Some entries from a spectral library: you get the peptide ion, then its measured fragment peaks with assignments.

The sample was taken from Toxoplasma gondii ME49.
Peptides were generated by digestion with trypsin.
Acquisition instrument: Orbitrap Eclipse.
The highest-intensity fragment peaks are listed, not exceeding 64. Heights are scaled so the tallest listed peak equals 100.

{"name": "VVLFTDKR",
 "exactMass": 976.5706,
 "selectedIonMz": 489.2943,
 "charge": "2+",
 "mz_values": [84.044, 84.081, 86.096, 110.071, 116.071, 120.081, 129.102, 130.086, 136.075, 143.404, 145.061, 147.113, 158.092, 167.081, 168.028, 171.149, 173.129, 175.119, 185.165, 199.144, 201.123, 213.160, 222.766, 223.107, 233.166, 242.095, 260.199, 261.160, 267.210, 272.175, 286.187, 303.215, 312.229, 333.683, 381.220, 390.225, 401.215, 418.241, 439.759, 476.254, 477.239, 480.254, 502.265, 519.290, 619.329, 648.350, 649.334, 666.358, 676.303, 718.397, 761.431, 762.414, 779.441, 789.439, 878.509],
 "intensity_values": [3, 4, 20, 3, 1, 8, 9, 2, 4, 1, 1, 4, 2, 2, 1, 62, 2, 17, 5, 40, 2, 3, 1, 2, 9, 1, 2, 3, 1, 2, 2, 55, 7, 11, 5, 21, 1, 3, 9, 2, 2, 3, 2, 22, 2, 3, 3, 58, 2, 3, 4, 4, 100, 1, 9],
 "assignment": ["", "imm K-NH3", "imm L/I", "", "", "imm F", "", "", "", "", "", "", "y1-NH3", "", "", "a2", "", "y1", "int(VL-CO)", "b2", "", "int(VL)", "", "", "int(LF-CO)", "", "", "int(LF)", "", "", "y2-NH3", "y2", "b3", "y5++", "y6-H2O++", "y6++", "y3-NH3", "y3", "y7++", "", "", "", "y4-NH3", "y4", "", "y5-H2O", "y5-NH3", "y5", "", "", "y6-H2O", "y6-NH3", "y6", "", "y7"]}
Chance of being right: 0.99

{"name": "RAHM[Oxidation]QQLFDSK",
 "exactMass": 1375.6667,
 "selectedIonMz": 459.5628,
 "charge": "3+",
 "mz_values": [101.071, 110.071, 115.086, 120.081, 127.086, 129.102, 130.086, 143.081, 143.118, 147.113, 155.081, 169.109, 169.134, 175.119, 183.106, 232.141, 234.145, 240.134, 258.147, 265.138, 275.208, 288.654, 302.098, 320.654, 329.167, 337.212, 352.683, 361.183, 365.205, 370.686, 373.136, 380.202, 384.683, 409.227, 409.741, 410.702, 411.189, 418.716, 419.707, 420.200, 427.228, 428.712, 437.718, 438.232, 448.244, 474.269, 496.245, 531.774, 545.305, 576.301, 609.328, 611.827, 640.300, 660.334, 668.301, 690.335, 701.379, 704.352, 721.420, 768.359, 775.360, 814.459, 878.461, 965.493],
 "intensity_values": [13, 24, 47, 24, 25, 79, 32, 36, 29, 47, 18, 17, 11, 22, 13, 17, 81, 13, 13, 14, 14, 12, 14, 20, 26, 14, 29, 20, 73, 27, 12, 15, 64, 17, 15, 31, 12, 14, 57, 16, 19, 100, 37, 14, 20, 41, 17, 27, 51, 16, 24, 23, 11, 36, 15, 12, 13, 16, 43, 13, 89, 12, 18, 21],
 "assignment": ["imm Q", "imm H", "", "imm F", "", "y1-H2O", "y1-NH3", "", "", "y1", "", "", "", "", "b3++", "", "y2", "", "", "", "", "", "", "b5++", "", "a3", "", "", "b3", "", "", "", "b6++", "", "", "", "", "", "", "", "", "", "", "parent-CH4SO+++", "b4-CH4SO", "", "y4", "", "", "b5-CH4SO", "y5", "", "b5", "", "", "", "", "", "", "b6", "", "", "", ""]}
Chance of being right: 0.99

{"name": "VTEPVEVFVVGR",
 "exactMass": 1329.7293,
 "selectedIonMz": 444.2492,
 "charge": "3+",
 "mz_values": [102.055, 110.071, 120.081, 129.102, 147.113, 158.092, 159.091, 169.097, 169.134, 171.149, 173.128, 175.119, 181.498, 186.124, 197.104, 197.128, 199.180, 201.123, 208.071, 215.114, 217.083, 219.149, 223.155, 225.098, 229.120, 230.150, 232.140, 240.098, 247.144, 261.661, 272.173, 314.183, 326.172, 327.171, 331.210, 338.183, 345.144, 371.708, 385.258, 415.238, 425.241, 430.279, 440.246, 454.266, 459.234, 459.734, 501.313, 522.317, 553.336, 566.296, 572.352, 573.356, 577.347, 651.362, 654.385, 676.416, 710.368, 753.451, 759.437, 780.399, 781.404, 805.458, 879.464, 1001.580],
 "intensity_values": [16, 43, 100, 36, 10, 12, 35, 9, 18, 15, 8, 44, 7, 21, 8, 15, 9, 11, 9, 16, 11, 23, 8, 55, 9, 8, 30, 13, 15, 12, 20, 10, 32, 7, 92, 14, 11, 16, 18, 10, 18, 82, 7, 9, 13, 19, 15, 29, 12, 14, 24, 30, 83, 16, 27, 16, 8, 12, 13, 9, 13, 10, 17, 20],
 "assignment": ["imm E", "", "imm F", "", "", "y1-NH3", "", "", "", "", "a2", "y1", "", "", "", "", "", "b2", "", "y2-NH3", "", "", "", "", "", "", "y2", "", "", "", "", "y3-NH3", "int(EPV)", "", "y3", "", "", "", "", "", "int(PVEV)", "y4", "", "", "", "", "", "", "", "", "", "", "y5", "", "", "y6", "", "", "", "", "", "y7", "", "y9"]}
Chance of being right: 0.99

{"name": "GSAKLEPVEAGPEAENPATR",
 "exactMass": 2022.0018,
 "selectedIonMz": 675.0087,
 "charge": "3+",
 "mz_values": [129.102, 133.043, 136.075, 147.113, 155.082, 161.038, 175.118, 188.070, 205.097, 227.102, 233.092, 237.123, 244.166, 251.086, 279.080, 293.115, 296.107, 298.104, 324.102, 342.188, 391.237, 444.258, 453.144, 492.283, 492.742, 521.254, 524.178, 558.303, 586.320, 617.360, 643.850, 652.312, 652.852, 665.784, 666.266, 687.342, 753.360, 754.360, 758.381, 782.442, 786.428, 787.431, 788.431, 824.397, 825.399, 845.395, 859.459, 869.422, 878.425, 887.422, 895.435, 896.436, 911.482, 982.521, 984.474, 985.461, 1006.441, 1007.466, 1024.476, 1025.479, 1039.540, 1041.496, 1112.533, 1188.539],
 "intensity_values": [6, 12, 6, 4, 4, 4, 4, 3, 9, 5, 10, 5, 29, 5, 15, 4, 100, 9, 27, 4, 7, 11, 29, 6, 27, 4, 3, 8, 13, 4, 6, 9, 8, 8, 4, 13, 16, 19, 20, 9, 8, 11, 13, 20, 29, 4, 4, 4, 4, 8, 29, 49, 9, 6, 23, 3, 4, 10, 25, 63, 9, 13, 5, 10],
 "assignment": ["", "", "", "", "", "", "y1", "", "", "", "", "", "", "", "", "", "", "", "", "b7++", "", "y4", "", "", "y9++", "y10++", "", "y5", "b6", "", "", "", "", "", "", "y6", "", "", "y7", "b8", "", "", "", "", "", "", "", "", "", "y8", "", "", "b9", "b10", "y9", "", "", "", "y10-NH3", "", "b11", "y10", "y11", ""]}
Chance of being right: 0.99

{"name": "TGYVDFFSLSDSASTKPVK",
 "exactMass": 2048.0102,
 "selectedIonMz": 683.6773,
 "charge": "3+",
 "mz_values": [112.255, 115.085, 120.080, 129.102, 130.086, 131.081, 136.075, 145.012, 147.113, 159.076, 173.128, 201.123, 211.144, 212.103, 235.107, 235.143, 242.149, 263.102, 263.140, 277.121, 295.146, 322.139, 343.234, 378.169, 471.329, 593.294, 610.336, 610.840, 627.317, 659.411, 757.395, 757.906, 814.918, 815.415, 817.477, 818.491, 864.446, 890.908, 926.415, 932.511, 1019.538, 1042.527, 1043.514, 1126.544, 1132.625, 1156.568, 1219.656, 1366.715, 1367.712],
 "intensity_values": [4, 4, 29, 15, 5, 11, 100, 5, 9, 14, 13, 7, 6, 8, 16, 11, 8, 15, 7, 6, 6, 31, 19, 7, 9, 13, 8, 11, 8, 11, 7, 18, 15, 17, 17, 7, 19, 7, 13, 16, 50, 19, 11, 30, 17, 9, 29, 11, 12],
 "assignment": ["", "", "imm F", "y1-H2O", "y1-NH3", "a2", "imm Y", "", "y1", "b2", "int(SL-CO)", "int(SL)", "", "", "int(FS)", "int(YV-CO)", "", "int(DF)", "int(YV)", "", "int(FF)", "b3", "y3", "int(YVD)", "y4", "", "y12++", "y12++ M+1", "", "y6", "y14++", "", "y15++", "y15++ M+1", "y8", "", "y16++", "", "", "y9", "y10", "", "", "", "y11", "", "y12", "y13", "y13 M+1"]}
Chance of being right: 0.99